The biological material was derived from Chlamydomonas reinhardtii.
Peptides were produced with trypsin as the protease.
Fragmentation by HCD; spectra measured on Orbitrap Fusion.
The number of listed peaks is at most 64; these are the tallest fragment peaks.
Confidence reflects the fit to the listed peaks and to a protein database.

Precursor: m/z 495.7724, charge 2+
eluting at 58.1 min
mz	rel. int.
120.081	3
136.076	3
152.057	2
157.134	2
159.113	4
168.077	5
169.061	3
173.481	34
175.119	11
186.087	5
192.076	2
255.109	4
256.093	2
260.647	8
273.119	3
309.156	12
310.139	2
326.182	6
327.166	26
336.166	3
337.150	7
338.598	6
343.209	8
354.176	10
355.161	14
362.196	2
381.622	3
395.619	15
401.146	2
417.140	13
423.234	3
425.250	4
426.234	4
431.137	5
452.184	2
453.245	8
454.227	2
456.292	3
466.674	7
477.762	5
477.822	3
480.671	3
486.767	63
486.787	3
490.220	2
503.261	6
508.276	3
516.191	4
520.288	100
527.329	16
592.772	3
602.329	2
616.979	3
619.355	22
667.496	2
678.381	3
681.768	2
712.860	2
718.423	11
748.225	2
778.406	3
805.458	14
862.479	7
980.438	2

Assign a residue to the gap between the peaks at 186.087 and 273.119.
The step is 87.032; serine (S) has residue mass 87.032 and matches it.

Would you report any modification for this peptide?
Modifications to report: none.

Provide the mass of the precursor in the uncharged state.
989.530 Da = 2 × (m/z − 1.00728).

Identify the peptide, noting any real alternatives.
#1 QGSVVPFTR [very strong, 99%]

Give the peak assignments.
F immonium (120.081), b2-H2O (168.077), b2-NH3 (169.061), y1 (175.119), b2 (186.087), b3-H2O (255.109), b3-NH3 (256.093), y4++ (260.647), b3 (273.119), b4-H2O (354.176), b4-NH3 (355.161), y3 (423.234), b5-H2O (453.245), b5-NH3 (454.227), parent-H2O++ (486.767), y4-NH3 (503.261), y4 (520.288), y5-NH3 (602.329), y5 (619.355), y6 (718.423), y7 (805.458), y8 (862.479)

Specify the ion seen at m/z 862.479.
m/z 862.479 is identified as y8, representing the last 8 residues (GSVVPFTR), charge 1+.

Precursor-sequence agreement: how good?
We calculate m/z 495.7720, so the error is +0.8 ppm.

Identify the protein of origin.
TauD/TfdA-like domain-containing protein (CHLRE_13g569500v5, A0A2K3CZK2), residues 11 to 19 (not unique: other genes encoding it, 1).